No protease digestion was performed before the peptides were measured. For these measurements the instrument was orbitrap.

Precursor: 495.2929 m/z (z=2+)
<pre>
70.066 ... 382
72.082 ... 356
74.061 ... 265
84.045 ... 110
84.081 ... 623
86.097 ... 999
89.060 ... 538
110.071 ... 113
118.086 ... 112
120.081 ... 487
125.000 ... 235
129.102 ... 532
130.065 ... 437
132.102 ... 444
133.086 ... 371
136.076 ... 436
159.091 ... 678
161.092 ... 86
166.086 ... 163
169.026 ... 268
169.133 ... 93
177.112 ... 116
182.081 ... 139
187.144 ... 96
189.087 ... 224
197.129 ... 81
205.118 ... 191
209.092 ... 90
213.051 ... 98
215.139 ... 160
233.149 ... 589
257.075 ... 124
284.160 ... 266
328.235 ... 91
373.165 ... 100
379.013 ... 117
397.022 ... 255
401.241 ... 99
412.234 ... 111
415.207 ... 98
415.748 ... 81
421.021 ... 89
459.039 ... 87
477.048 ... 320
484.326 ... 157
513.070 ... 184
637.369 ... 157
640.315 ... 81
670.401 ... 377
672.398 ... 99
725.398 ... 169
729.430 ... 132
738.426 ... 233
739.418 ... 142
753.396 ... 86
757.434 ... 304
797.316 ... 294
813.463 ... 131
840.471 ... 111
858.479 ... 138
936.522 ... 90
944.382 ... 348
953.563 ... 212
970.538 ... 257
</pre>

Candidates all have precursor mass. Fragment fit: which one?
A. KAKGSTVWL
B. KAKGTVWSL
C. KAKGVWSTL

Option C.

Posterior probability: 99%
Interpreted peaks: [(86.10, "imm(L/I)"), (159.09, "imm(W)"), (84.08, "imm(K-NH3)"), (233.15, "y2+"), (132.10, "y1+"), (670.40, "b6+"), (72.08, "imm(V)"), (757.43, "b7+"), (74.06, "imm(T)"), (215.14, "y2-H2O+"), (484.33, "b5+"), (739.42, "b7-H2O+"), (858.48, "b8+"), (840.47, "b8-H2O+"), (328.24, "b3+")]